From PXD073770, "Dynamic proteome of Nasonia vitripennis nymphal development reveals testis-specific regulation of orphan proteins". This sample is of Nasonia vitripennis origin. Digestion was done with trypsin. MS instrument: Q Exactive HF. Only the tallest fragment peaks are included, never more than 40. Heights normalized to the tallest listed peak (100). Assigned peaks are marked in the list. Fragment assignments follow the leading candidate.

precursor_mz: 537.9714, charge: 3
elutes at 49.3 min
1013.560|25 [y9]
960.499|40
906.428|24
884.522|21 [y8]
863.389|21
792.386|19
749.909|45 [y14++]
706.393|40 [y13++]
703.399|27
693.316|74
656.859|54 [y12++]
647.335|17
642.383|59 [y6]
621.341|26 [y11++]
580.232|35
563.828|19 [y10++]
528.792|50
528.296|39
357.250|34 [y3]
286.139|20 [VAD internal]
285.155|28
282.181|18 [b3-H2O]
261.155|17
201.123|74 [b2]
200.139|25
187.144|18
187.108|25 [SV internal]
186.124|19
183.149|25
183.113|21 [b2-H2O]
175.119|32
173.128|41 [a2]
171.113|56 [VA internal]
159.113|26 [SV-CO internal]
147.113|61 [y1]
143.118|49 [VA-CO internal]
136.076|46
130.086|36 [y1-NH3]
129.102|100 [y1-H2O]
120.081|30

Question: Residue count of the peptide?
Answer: 15 residues.

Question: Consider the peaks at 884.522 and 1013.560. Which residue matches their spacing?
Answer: The spacing comes out at 129.038. That corresponds to glutamate (E), residue mass 129.043.

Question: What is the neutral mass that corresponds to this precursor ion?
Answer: Subtract 1.00728 from the m/z and multiply the result by 3: 1610.892 Da.

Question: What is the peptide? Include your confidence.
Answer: LSVADIENKPSTPLK (0.99)

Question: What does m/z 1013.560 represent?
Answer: m/z 1013.560 represents y9, namely the last 9 residues (ENKPSTPLK), charge 1+.